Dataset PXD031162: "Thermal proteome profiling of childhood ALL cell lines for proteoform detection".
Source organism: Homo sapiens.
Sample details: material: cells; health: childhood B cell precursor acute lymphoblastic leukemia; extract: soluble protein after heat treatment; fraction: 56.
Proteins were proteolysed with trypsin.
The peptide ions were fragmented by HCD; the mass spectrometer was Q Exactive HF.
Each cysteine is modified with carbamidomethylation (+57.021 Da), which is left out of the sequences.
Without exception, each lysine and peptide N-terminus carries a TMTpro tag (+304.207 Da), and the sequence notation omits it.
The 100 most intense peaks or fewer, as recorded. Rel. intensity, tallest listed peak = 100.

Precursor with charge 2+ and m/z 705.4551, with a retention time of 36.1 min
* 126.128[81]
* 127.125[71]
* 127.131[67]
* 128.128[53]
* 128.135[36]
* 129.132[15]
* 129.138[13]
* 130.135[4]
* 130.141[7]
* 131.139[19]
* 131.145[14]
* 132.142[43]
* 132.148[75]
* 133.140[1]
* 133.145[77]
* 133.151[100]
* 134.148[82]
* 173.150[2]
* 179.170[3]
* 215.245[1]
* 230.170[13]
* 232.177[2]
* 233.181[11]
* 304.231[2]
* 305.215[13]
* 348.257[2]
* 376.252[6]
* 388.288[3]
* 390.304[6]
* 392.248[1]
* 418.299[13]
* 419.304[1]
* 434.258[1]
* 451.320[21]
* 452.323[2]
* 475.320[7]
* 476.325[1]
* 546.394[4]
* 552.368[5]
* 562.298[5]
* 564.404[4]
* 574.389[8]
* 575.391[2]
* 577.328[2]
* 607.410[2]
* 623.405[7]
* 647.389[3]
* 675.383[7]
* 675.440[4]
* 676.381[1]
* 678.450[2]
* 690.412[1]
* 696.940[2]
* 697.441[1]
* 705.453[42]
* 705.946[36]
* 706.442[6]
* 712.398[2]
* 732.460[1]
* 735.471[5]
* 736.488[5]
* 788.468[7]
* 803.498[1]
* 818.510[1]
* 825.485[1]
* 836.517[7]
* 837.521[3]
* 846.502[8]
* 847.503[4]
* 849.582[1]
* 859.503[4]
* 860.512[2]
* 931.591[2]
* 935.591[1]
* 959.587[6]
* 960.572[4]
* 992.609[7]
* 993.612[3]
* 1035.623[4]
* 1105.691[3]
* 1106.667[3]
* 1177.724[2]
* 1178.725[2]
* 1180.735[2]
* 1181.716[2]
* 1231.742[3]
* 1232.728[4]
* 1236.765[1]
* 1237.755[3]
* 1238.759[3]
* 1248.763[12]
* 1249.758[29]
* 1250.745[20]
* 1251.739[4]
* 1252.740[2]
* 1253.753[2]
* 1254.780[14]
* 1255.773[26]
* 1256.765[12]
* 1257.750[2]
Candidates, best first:
  LGVTGNIK - 99%
Mods: only the fixed ones | Chemical formula: C51[13C]14H114N12[15N]4O17 | Calculated monoisotopic mass: 1408.8899 Da | Precursor mass error: +4.1 ppm | Explained intensity: 75% | Bond coverage: 7 of 7 | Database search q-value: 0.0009 | From protein: Protein kinase C delta type (PRKCD, Q05655) | Position in protein: 591-598 | Measured neutral mass: 1408.896 Da | Residues the ladder does not order: none
Peaks accounted for:
  451.320 y1
  564.404 y2
  678.450 y3
  735.471 y4
  836.517 y5
  935.591 y6
  992.609 y7
  418.299 b1
  475.320 b2
  574.389 b3
  675.440 b4
  732.460 b5
  846.502 b6
  959.587 b7
  818.510 y5-H2O
  390.304 a1
  546.394 a3
  931.591 a7
  696.940 precursor-NH3²⁺
  705.453 precursor²⁺
  305.215 whole tag
  126.128 tag reporter
  127.125 tag reporter
  127.131 tag reporter
  128.128 tag reporter
  128.135 tag reporter
  129.132 tag reporter
  129.138 tag reporter
  130.135 tag reporter
  130.141 tag reporter
  131.139 tag reporter
  131.145 tag reporter
  132.142 tag reporter
  132.148 tag reporter
  133.140 tag reporter
  133.145 tag reporter
  133.151 tag reporter
  134.148 tag reporter
  419.304 b1 M+1
  452.323 y1 M+1
  476.325 b2 M+1
  575.391 b3 M+1
  697.441 precursor-NH3²⁺ M+1
  837.521 y5 M+1
  847.503 b6 M+1
  993.612 y7 M+1